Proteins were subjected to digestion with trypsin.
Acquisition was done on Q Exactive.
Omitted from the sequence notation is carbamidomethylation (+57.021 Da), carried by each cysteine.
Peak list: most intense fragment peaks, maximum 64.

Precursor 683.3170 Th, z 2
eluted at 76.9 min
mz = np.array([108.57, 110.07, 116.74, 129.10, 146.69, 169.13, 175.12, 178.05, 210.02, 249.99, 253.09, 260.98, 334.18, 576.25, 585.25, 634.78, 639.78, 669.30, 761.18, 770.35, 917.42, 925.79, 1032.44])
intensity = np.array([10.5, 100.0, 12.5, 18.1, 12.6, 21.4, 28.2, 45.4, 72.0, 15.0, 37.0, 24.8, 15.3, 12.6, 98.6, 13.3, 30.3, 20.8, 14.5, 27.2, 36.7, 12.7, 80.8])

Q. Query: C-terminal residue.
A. R, that is, arginine.

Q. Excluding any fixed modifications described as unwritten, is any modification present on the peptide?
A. No modification to report.

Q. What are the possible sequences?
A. PVHDFTYAMER
Reliability: 0.99

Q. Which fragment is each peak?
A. imm H at 110.07 | y9^2 at 585.25 | y8 at 1032.44 | internal-HD at 253.09 | y7 at 917.42 | y1 at 175.12 | y6 at 770.35 | a2 at 169.13 | y5 at 669.30 | b3 at 334.18 | y10^2 at 634.78 | y9-H2O^2 at 576.25

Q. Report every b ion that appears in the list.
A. b3.

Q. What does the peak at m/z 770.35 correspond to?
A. You are looking at y6 at m/z 770.35, which corresponds to the last 6 residues (TYAMER), charge 1+.

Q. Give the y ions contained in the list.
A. y1, y5, y6, y7, y8, y9 and y10.